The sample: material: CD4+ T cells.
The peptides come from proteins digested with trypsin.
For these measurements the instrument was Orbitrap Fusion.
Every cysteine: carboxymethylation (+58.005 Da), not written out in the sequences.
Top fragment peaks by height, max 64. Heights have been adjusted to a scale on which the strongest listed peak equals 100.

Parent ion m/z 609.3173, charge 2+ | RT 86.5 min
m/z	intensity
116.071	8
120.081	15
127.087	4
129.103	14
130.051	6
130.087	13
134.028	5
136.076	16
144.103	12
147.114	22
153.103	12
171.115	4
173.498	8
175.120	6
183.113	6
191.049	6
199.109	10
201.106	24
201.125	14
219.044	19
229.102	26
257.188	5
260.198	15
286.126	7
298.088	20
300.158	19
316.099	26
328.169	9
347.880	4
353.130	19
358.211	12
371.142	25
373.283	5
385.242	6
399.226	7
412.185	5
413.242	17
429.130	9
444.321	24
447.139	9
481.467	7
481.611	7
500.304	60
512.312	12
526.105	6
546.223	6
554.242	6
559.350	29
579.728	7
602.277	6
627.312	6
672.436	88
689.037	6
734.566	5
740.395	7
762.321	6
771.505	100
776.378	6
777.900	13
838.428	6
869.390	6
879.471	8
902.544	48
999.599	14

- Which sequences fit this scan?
  CGPMVLDALIK (confident)

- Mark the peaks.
  129.103 y1-18 | 130.087 y1-17 | 134.028 a1 | 147.114 y1 | 191.049 a2 | 201.106 internal PM-28 | 219.044 b2 | 229.102 internal PM | 260.198 y2 | 286.126 internal GPM | 298.088 b3-18 | 300.158 internal LDA | 316.099 b3 | 328.169 internal PMV | 373.283 y3 | 399.226 internal VLDA | 413.242 internal LDAL | 429.130 b4-18 | 444.321 y4 | 447.139 b4 | 500.304 y9^2 | 559.350 y5 | 672.436 y6 | 771.505 y7 | 902.544 y8 | 999.599 y9

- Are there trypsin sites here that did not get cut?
  Missed sites: 0.

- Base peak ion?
  m/z 771.505 represents y7, namely the last 7 residues (VLDALIK), charge 1+.

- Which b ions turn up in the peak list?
  b2, b3 and b4.